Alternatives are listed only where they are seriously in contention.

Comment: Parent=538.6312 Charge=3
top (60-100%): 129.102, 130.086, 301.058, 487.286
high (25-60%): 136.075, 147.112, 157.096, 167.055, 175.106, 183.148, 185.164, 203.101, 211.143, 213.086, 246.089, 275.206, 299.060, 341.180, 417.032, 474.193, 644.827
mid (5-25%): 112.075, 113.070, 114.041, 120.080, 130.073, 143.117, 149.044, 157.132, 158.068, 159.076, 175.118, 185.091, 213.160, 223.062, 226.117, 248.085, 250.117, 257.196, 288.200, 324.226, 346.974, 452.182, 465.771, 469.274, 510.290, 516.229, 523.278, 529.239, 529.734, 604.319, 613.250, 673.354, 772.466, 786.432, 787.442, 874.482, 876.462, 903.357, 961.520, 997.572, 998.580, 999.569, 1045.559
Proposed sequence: VLIGGEN[Deamidated]GTGKELVAR (85%)
Formula: C69H120N20O24 | Calculated monoisotopic mass: 1612.8784 Da | Mass error: -4.1 ppm | Explained intensity: 9% | Bond coverage: 6 of 15 | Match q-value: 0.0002 | Organism: Nitrospira moscoviensis | Residues the ladder does not order: V1-L2, G4-E6, G8-T9, G10-A15
Ion assignments: {"185.16": "a2", "644.83": "y13 2+", "213.16": "b2", "175.12": "y1", "465.77": "y9 2+", "1045.56": "y10", "772.47": "y7"}

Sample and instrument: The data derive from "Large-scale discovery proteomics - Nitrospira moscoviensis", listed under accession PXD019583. The sample derives from Nitrospira moscoviensis. Recorded for this sample: run type: fraction series; strain: M-1; genome: NZ_CP011801.1; material: cells; medium: NOB mineral salts medium with nitrite; setting: membrane bioreactor, steady state; extract: soluble protein fraction, high pH reversed-phase fractionated; fraction: high pH fraction 3. Digestion protease: trypsin. The experiment used Q Exactive as its mass spectrometer.